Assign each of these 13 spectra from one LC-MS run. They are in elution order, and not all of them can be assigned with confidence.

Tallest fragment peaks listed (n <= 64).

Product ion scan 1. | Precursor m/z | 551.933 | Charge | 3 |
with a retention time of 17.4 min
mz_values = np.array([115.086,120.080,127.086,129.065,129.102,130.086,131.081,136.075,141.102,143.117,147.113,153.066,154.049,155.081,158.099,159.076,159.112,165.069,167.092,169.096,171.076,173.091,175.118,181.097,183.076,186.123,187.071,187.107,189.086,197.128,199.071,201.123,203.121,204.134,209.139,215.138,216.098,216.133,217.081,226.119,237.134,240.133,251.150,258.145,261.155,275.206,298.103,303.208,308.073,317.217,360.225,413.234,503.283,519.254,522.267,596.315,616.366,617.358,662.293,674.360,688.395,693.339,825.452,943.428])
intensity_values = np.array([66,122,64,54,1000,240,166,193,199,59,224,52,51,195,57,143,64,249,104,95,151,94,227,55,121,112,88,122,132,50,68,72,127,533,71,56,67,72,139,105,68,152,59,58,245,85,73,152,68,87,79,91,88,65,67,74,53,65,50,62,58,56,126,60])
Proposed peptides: none found

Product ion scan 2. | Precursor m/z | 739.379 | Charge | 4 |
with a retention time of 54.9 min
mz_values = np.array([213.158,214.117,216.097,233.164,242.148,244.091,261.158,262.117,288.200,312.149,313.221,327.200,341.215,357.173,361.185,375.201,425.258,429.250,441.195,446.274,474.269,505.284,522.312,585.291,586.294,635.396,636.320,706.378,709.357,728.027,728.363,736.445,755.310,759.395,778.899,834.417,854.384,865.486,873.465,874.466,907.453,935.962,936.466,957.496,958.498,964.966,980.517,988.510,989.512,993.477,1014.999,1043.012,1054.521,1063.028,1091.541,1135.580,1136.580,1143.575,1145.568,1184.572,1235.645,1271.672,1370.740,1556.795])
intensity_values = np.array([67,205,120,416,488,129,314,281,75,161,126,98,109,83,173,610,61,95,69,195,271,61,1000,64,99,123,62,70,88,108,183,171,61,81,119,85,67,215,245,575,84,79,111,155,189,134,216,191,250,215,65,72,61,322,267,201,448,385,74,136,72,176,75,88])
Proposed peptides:
1. IFNVIGEPVD(cam)EQGEVKYDETLPIHR (0.35)
2. IFNVIGEPVDE(cam)QGEVKYDETLPIHR (0.30)
3. IFNVIGE(cam)PVDEQGEVKYDETLPIHR (0.05)
4. other (0.30)
The doubt is over which residue is modified.
Interpreted peaks (first sequence): 213.16 VI internal, 214.12 NV internal, 233.16 a2, 261.16 b2, 262.12 FN internal, 327.20 NVI internal, 361.19 FNV internal, 375.20 b3, 425.26 y3, 446.27 a4, 474.27 b4, 505.28 y4-NH3, 522.31 y4, 635.40 y5, 728.03 y18+++, 728.36 y18+++ isotope, 736.45 y6, 778.90 y13++, 834.42 y14-NH3++, 865.49 y7, 907.45 y15++, 980.52 y8, 993.48 y16++, 1043.01 y17++, 1091.54 y18++, 1143.58 y9, 1184.57 y20++, 1271.67 y10, 1370.74 y11, 1556.80 y13

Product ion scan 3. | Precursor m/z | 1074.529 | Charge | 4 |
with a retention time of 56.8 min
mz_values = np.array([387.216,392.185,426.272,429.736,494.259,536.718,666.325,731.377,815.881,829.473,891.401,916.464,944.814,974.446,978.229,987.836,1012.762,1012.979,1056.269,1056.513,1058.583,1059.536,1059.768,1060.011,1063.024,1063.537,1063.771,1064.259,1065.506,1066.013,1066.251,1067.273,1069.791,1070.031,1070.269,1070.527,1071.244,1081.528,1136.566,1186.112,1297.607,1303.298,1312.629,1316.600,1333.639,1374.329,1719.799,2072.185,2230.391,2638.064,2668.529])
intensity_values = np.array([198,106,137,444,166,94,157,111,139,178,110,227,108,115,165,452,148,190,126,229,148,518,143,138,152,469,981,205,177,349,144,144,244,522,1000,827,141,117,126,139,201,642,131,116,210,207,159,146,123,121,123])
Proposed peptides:
1. MVRPGYGLLAC(cam)DESTGTVGTRLESIGLENTEENRQVWR via the M+1 peak (0.50)
2. MVRPGYGLLAC(cam)DESTGTVGTRLESIGLEN(deam)TEENRQVWR (0.10)
3. other (0.40)
The 1 Da shift has two readings: isotope or deamidation.
Interpreted peaks (first sequence): 387.22 b3, 429.74 y6++, 494.26 y7++, 666.33 y10++, 944.81 y25+++, 974.45 b19-NH3++, 1058.58 b10, 1070.03 precursor-NH3++++, 1303.30 y35+++, 1316.60 b12-NH3, 1333.64 b12

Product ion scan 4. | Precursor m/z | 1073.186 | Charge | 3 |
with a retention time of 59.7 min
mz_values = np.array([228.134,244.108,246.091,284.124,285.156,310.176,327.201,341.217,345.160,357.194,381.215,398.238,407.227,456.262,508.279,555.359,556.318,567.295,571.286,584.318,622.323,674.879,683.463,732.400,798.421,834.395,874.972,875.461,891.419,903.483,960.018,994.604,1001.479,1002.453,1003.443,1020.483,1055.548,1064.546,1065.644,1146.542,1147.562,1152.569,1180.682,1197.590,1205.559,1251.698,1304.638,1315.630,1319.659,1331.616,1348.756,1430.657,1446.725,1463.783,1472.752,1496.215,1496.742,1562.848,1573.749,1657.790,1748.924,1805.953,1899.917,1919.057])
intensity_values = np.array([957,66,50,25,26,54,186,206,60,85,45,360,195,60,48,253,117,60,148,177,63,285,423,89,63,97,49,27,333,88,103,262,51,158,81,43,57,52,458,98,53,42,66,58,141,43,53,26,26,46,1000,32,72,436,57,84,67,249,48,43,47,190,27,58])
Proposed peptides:
1. VQVVM(diox)NTEGRPLDADIELWQGPDNTPYK (0.40)
2. other (0.60)
Interpreted peaks: 228.13 b2, 310.18 y2, 327.20 b3, 407.23 y3, 508.28 y4, 571.29 b5-H2O, 622.32 y5, 834.40 y7, 891.42 y8, 1001.48 y9-H2O, 1002.45 y9-NH3, 1146.54 b10, 1205.56 y10, 1430.66 y12-NH3, 1657.79 b15, 1899.92 b17

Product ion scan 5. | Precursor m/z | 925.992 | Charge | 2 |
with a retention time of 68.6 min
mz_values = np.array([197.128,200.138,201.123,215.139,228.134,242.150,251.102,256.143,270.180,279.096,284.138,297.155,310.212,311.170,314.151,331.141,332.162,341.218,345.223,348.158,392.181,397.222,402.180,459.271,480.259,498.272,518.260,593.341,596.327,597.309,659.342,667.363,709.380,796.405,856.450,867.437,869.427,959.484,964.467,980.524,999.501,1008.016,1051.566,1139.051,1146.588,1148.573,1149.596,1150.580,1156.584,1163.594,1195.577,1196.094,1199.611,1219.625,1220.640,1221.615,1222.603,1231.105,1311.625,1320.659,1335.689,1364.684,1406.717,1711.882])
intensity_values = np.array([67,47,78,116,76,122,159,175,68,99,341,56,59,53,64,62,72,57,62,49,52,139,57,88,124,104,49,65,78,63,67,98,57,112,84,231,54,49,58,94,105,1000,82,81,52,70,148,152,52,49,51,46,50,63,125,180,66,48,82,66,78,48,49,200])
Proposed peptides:
1. ISM(ox)LAVAGYLVQ(deam)ENGIR (0.25)
2. ISM(ox)LAVAGYLVQEN(deam)GIR (0.25)
3. other (0.50)
The doubt is over which residue is modified.
Interpreted peaks (first sequence): 201.12 b2, 345.22 y3, 348.16 b3, 459.27 y4, 1149.60 y10, 1220.64 y11

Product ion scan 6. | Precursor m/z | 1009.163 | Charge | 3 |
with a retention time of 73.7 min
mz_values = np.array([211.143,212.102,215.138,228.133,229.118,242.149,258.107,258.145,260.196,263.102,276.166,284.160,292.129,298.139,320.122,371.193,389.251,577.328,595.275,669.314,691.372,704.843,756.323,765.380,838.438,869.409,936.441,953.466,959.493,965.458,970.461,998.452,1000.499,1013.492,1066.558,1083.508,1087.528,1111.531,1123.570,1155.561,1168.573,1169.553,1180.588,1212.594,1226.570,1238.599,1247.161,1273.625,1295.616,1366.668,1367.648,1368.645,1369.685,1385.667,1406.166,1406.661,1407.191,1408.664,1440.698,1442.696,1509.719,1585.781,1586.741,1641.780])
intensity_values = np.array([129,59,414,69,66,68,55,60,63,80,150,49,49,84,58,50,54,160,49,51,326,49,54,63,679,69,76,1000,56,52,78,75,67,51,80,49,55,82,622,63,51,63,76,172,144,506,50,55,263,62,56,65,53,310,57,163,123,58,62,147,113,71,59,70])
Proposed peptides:
1. TLSSSTQAH(cam)IEIDSLFDGIDFNSTITR (0.70)
2. other (0.30)
Interpreted peaks: 215.14 b2, 229.12 ID internal, 263.10 FD internal, 276.17 y2, 284.16 b3-H2O, 320.12 FDG internal, 371.19 b4-H2O, 389.25 y3, 577.33 y5, 691.37 y6, 838.44 y7, 936.44 y8-NH3, 953.47 y8, 970.46 b9, 1066.56 y9, 1123.57 y10, 1212.59 b11, 1238.60 y11, 1366.67 b25-H2O++, 1367.65 y12-H2O, 1368.65 y12-NH3, 1385.67 y12, 1406.17 y25++, 1406.66 y25++ isotope, 1440.70 b13, 1509.72 b14-H2O, 1585.78 y14

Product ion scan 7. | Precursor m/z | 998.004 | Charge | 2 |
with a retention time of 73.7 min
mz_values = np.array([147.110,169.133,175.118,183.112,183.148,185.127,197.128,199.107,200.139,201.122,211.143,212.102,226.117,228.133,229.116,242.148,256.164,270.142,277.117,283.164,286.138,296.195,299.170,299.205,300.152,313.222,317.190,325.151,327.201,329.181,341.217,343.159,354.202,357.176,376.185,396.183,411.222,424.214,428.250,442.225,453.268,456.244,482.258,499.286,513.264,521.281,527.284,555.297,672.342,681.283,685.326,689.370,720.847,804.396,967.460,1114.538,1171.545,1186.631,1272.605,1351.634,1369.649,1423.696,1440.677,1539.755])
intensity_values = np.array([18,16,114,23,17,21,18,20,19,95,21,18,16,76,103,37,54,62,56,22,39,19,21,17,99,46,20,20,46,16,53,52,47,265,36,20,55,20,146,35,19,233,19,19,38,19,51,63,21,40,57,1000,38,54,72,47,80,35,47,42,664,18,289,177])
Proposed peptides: none found

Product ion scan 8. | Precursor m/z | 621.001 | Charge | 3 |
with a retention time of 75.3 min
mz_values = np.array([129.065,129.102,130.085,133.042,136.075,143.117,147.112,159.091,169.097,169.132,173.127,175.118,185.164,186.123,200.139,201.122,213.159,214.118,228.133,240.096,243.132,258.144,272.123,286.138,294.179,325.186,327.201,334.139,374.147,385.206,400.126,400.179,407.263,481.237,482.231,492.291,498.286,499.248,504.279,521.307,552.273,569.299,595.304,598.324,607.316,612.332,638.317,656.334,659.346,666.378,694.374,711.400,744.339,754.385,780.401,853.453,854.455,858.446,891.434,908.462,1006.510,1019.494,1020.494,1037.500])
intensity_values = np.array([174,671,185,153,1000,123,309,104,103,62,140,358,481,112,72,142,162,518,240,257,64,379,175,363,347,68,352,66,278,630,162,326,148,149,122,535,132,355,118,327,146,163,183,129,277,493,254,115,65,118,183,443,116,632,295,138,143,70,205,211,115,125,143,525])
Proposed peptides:
1. LVD(cam)LNVIEQC(cam)VNLFK (0.80)
2. (cam)-LVDLNVIEQC(cam)VNLFK (0.10)
The doubt is over which residue is modified.
Interpreted peaks (first sequence): 129.10 y1-H2O, 130.09 y1-NH3, 133.04 immonium C(cam), 147.11 y1, 185.16 a2, 213.16 b2, 294.18 y2, 327.20 LNV internal, 374.15 C(cam)VN internal, 385.21 b3, 400.18 D(cam)LN internal, 407.26 y3, 498.29 b4, 499.25 VD(cam)LN internal, 504.28 y4-NH3, 521.31 y4, 595.30 b5-NH3, 612.33 b5, 694.37 b6-NH3, 711.40 b6, 780.40 y6, 891.43 y7-NH3, 908.46 y7, 1019.49 y8-H2O, 1020.49 y8-H2O isotope, 1037.50 y8

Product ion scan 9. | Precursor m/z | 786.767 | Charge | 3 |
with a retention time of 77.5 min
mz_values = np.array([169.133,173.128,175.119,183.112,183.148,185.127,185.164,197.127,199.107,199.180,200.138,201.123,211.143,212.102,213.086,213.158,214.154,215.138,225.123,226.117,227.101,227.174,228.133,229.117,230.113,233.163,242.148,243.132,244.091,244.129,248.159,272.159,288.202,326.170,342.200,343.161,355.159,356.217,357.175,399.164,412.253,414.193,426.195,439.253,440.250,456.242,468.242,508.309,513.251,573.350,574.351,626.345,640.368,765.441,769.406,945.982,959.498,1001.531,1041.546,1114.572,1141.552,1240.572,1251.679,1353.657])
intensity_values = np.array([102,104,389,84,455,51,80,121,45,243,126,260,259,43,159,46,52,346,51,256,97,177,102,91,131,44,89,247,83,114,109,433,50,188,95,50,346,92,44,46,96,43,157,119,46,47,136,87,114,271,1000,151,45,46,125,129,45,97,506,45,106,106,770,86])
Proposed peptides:
1. LLDAGVAPQEIPLPH(ox)EFLINR (0.30)
2. LLDAGVAPQEIPLP(ox)HEFLINR (0.05)
3. other (0.65)
The doubt is over which residue is modified.
Interpreted peaks (first sequence): 175.12 y1, 199.18 a2, 227.17 b2, 228.13 AGV internal, 244.09 DAG internal, 342.20 b3, 343.16 DAGV internal, 355.16 PQE internal, 357.18 LDAG internal, 426.20 APQE internal, 468.24 PQEI internal, 626.35 y10++, 640.37 b7, 1041.55 y8, 1114.57 y20-NH3++, 1251.68 y10

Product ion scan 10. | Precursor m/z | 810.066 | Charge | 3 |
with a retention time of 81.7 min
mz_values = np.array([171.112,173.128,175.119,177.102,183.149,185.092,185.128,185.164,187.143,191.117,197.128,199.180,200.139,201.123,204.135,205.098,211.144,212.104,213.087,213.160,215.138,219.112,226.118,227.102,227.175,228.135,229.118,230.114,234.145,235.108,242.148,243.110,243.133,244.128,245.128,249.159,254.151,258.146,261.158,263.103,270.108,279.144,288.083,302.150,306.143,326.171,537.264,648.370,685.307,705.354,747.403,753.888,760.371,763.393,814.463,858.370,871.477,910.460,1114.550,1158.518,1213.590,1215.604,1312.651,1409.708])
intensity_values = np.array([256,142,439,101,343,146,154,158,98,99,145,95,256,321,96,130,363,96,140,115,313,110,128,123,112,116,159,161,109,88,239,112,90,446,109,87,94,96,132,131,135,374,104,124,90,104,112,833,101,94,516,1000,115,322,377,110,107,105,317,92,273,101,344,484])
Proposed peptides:
1. AFE(cam)NEAGVIQPTGFFDPFGLSK (0.15)
2. AFENE(cam)AGVIQPTGFFDPFGLSK (0.15)
3. other (0.70)
The doubt is over which residue is modified.
Interpreted peaks (first sequence): 191.12 a2, 219.11 b2, 228.14 AGV internal, 234.15 y2, 258.15 GLS internal, 302.15 PFG internal, 306.14 TGF internal, 648.37 y6, 763.39 y7, 858.37 b8-NH3, 910.46 y8, 1114.55 y10, 1213.59 b11, 1215.60 y11, 1312.65 y12

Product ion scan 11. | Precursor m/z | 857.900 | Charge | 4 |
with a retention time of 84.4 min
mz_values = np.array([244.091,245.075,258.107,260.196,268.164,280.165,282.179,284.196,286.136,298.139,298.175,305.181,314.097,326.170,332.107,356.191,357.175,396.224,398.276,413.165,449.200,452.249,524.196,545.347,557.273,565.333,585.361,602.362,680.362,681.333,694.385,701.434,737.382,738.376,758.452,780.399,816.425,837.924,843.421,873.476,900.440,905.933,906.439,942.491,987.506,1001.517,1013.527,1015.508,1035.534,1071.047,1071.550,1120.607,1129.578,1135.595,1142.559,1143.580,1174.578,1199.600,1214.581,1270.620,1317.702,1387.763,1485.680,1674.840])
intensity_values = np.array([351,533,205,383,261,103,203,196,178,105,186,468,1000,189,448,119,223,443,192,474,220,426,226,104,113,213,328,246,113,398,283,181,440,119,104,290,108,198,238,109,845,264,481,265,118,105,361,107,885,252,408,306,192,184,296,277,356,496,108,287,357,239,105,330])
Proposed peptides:
1. KVAVFGVGDQQSYGDNFC(cam)DAAGELYD(cam)LFSAK (0.75)
2. other (0.25)
Interpreted peaks: 258.11 DAA internal, 282.18 b3-NH3, 305.18 y3, 398.28 b4, 449.20 LYD(cam) internal, 452.25 y4, 545.35 b5, 565.33 y5, 602.36 b6, 681.33 b13-H2O++, 701.43 b7, 737.38 y6, 758.45 b8, 873.48 b9, 900.44 y7, 1013.53 y8, 1129.58 b11, 1142.56 y9, 1199.60 y10, 1270.62 y11

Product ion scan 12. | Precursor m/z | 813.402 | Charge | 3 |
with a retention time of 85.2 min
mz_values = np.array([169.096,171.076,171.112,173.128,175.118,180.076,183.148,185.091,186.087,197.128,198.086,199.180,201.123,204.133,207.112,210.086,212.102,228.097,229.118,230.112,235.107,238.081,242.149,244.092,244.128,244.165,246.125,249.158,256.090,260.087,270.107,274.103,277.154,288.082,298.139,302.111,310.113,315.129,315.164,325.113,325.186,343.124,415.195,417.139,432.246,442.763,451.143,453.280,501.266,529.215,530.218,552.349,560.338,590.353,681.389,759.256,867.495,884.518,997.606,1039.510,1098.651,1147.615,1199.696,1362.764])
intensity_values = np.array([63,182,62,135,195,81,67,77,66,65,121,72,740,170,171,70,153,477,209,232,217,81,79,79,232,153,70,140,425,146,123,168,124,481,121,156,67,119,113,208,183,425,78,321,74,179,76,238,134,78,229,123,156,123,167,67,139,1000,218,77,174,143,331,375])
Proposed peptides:
1. (fo)-SGTSWDDWLYTTLPNLKVEGK (0.35)
2. other (0.65)
Interpreted peaks: 204.13 y2, 256.09 b3-H2O, 274.10 b3, 315.16 y3-H2O, 325.19 LPN internal, 343.12 b4-H2O, 415.20 DWL internal, 417.14 WDD internal, 432.25 y4, 442.76 y8++, 453.28 PNLK internal, 552.35 PNLKV internal, 560.34 y5, 681.39 PNLKVE internal, 759.26 b7-H2O, 867.50 y8-NH3, 884.52 y8, 997.61 y9, 1098.65 y10, 1199.70 y11, 1362.76 y12

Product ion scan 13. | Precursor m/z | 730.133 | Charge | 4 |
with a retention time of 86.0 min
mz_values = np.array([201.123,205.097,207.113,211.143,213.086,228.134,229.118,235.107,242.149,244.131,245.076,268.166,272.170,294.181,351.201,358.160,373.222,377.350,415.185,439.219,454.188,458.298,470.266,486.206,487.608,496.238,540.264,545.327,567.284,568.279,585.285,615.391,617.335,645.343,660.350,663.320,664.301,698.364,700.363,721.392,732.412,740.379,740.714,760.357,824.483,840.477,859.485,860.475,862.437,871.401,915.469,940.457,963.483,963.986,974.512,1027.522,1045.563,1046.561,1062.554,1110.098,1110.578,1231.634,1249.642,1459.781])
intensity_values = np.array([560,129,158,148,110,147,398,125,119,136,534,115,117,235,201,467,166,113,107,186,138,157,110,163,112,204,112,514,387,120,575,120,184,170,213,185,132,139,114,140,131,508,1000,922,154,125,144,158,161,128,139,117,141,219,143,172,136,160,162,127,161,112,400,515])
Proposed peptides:
1. EDLVGAIPPVGFFDPLGFADKADSPTLK via the M+1 peak (0.90)
Residues whose order the peaks leave open: E1-D2, V4-A6, P8-V10, G11-D14, P15-L16, G17-F18, K21-A22, P25-K28
Interpreted peaks: 201.12 DL-CO internal, 205.10 GF internal, 211.14 IP internal, 213.09 DP internal, 228.13 VGA internal, 229.12 DL internal, 242.15 GAI internal, 245.08 b2, 268.17 PLG internal, 294.18 PPV internal, 351.20 PPVG internal, 358.16 b3, 439.22 b4-H2O, 458.30 y4, 496.24 b5-H2O, 545.33 y5, 567.28 b6-H2O, 585.29 b6, 660.35 y6, 698.36 b7, 721.39 y14-H2O++, 740.38 y21+++, 740.71 y21+++ isotope, 859.49 y8, 963.48 y18++, 963.99 y18++ isotope, 974.51 y9, 1027.52 y10-H2O, 1045.56 y10, 1046.56 y10 isotope, 1231.63 y12-H2O, 1249.64 y12, 1459.78 y14

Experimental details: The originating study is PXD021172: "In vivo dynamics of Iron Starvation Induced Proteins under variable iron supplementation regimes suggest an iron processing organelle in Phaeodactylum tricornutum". Source organism: Phaeodactylum tricornutum. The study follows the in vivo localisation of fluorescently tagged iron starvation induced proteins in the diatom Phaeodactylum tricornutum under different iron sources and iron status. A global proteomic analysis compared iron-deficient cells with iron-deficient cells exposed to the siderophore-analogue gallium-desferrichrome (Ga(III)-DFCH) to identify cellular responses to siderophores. Sample details: material: cells. The enzyme used for digestion was trypsin. MS instrument: Q Exactive Plus.